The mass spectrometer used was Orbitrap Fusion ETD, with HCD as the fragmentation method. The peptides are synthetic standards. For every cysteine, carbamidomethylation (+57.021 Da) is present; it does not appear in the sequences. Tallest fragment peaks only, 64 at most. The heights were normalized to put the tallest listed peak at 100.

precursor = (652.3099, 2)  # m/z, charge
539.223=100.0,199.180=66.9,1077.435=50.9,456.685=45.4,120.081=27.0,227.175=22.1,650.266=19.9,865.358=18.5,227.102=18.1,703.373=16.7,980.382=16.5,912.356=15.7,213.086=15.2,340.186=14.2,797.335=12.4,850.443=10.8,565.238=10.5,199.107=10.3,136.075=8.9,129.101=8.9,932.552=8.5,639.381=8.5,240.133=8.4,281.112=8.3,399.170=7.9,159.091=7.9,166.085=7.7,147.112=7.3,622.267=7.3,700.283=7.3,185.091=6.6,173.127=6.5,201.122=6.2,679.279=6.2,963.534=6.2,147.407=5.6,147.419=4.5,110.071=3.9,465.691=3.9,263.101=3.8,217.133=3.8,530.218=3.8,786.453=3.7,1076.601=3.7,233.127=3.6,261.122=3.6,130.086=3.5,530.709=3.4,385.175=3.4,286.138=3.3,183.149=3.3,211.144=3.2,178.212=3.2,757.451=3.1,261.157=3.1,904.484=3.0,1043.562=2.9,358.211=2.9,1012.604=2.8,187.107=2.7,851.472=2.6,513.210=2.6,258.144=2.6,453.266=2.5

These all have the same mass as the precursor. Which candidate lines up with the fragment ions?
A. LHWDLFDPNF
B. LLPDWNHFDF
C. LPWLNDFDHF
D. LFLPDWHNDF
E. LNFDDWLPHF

LLPDWNHFDF, choice B. Count the b and y ions that match: 1 for A, 9 for B, 3 for C, 4 for D and 1 for E.

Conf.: 0.99
Labelled peaks: 110.07 = immonium H | 120.08 = immonium F | 159.09 = immonium W | 166.09 = y1 | 183.15 = internal LP-CO | 185.09 = internal PD-CO | 199.18 = a2 | 211.14 = internal LP | 213.09 = internal PD | 227.18 = b2 | 263.10 = y2-H2O | 281.11 = y2 | 399.17 = internal PDW | 513.21 = internal PDWN | 530.22 = y8-H2O 2+ | 530.71 = y8-NH3 2+ | 539.22 = y8 2+ | 565.24 = y4 | 650.27 = internal PDWNH | 679.28 = y5 | 797.34 = internal PDWNHF | 865.36 = y6 | 980.38 = y7 | 1077.44 = y8